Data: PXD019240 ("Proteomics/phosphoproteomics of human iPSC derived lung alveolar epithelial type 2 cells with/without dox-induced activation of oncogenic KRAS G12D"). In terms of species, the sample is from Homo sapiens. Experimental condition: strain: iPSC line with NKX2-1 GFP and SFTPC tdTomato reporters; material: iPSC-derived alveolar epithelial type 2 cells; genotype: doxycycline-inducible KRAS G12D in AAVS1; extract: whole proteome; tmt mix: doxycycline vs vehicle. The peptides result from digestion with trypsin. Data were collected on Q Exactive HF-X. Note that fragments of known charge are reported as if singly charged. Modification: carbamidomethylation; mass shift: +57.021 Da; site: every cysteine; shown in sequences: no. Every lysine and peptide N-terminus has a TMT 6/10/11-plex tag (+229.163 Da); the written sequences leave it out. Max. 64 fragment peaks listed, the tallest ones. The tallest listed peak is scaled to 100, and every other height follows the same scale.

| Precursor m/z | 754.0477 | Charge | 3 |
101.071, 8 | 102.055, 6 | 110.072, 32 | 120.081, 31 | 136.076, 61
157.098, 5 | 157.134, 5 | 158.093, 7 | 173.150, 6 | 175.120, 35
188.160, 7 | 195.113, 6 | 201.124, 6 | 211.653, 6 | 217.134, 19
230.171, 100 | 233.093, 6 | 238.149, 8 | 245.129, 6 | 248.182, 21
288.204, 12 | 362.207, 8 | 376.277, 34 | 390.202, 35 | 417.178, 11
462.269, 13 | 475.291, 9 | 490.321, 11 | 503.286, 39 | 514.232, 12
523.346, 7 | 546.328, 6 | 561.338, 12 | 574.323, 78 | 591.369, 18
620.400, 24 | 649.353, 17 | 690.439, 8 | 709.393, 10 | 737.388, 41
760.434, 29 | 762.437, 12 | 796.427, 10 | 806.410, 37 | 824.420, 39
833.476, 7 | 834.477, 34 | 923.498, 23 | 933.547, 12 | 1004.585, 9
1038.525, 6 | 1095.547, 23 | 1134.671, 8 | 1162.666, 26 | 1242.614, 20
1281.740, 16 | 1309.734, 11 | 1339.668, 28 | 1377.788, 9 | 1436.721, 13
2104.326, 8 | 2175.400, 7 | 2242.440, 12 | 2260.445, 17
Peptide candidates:
* CIAYSPPFGDYAQVSSLR	firm
Modifications: only the fixed ones; Formula: C99[13C]4H155N24[15N]O30S; Theoretical neutral mass: 2259.1197 Da; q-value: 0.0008; Protein match: Ribonucleoprotein PTB-binding 2 (RAVER2, Q9HCJ3); Position in protein: 631-648; Protein's organism: Homo sapiens; Order not shown by the fragments: A12-Q13
Annotation: 175.12 (y1); 288.20 (y2); 462.27 (y4); 561.34 (y5); 760.43 (y7); 923.50 (y8); 1038.53 (y9); 1095.55 (y10); 1242.61 (y11); 1339.67 (y12); 1436.72 (y13); 390.20 (b1); 503.29 (b2); 574.32 (b3); 737.39 (b4); 824.42 (b5); 158.09 (y1-NH3); 806.41 (b5-H2O); 362.21 (a1); 475.29 (a2); 546.33 (a3); 709.39 (a4); 796.43 (a5); 195.11 (internal PP); 201.12 (internal SL); 217.13 (internal PF-CO); 245.13 (internal PF); 417.18 (internal PFGD); 514.23 (internal PPFGD); 101.07 (imm(Q)); 120.08 (imm(F)); 136.08 (imm(Y)); 230.17 (cleaved tag)